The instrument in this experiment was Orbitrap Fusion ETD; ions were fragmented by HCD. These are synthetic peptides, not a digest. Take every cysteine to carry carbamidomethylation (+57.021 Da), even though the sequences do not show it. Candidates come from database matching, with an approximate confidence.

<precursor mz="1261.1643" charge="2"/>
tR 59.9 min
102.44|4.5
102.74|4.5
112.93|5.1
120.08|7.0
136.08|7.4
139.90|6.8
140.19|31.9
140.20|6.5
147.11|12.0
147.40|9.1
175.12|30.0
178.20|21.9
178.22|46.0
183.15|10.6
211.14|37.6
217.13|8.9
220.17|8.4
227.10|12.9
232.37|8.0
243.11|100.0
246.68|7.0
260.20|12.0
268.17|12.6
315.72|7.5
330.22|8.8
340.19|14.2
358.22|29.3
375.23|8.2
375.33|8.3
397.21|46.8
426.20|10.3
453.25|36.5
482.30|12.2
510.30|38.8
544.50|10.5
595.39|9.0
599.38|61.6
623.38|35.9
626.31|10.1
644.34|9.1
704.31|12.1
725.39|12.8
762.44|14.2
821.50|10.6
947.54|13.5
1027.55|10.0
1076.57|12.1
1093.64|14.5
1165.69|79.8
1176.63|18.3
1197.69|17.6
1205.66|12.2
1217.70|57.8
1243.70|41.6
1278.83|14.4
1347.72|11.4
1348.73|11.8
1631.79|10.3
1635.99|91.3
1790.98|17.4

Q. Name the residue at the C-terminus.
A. Lysine [K].

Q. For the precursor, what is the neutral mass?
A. The calculation (m/z − 1.00728) × 2 returns 2520.314 Da.

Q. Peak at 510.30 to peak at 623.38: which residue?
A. A difference of 113.08 is observed; it matches leucine or isoleucine (L/I), residue mass 113.08.

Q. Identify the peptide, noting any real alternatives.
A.
1) PGIELLQEFFSALEANYPEILK (99%)

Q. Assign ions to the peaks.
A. 147.11 y_1 +K; 260.20 y_2 +L; 599.38 y_5 +PEI; 762.44 y_6 +Y; 1076.57 y_9 +EAN; 1347.72 y_12 +SAL; 268.17 b_3 +PGI; 397.21 b_4 +E; 510.30 b_5 +L; 623.38 b_6 +L; 1027.55 b_9 +QEF; 482.30 a_5; 595.39 a_6; 340.19 int. PEI; 120.08 F immonium; 136.08 Y immonium; 1348.73 y_12 iso1

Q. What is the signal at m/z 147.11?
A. Peak m/z 147.11 -> y_1: the last residue (K), charge 1+.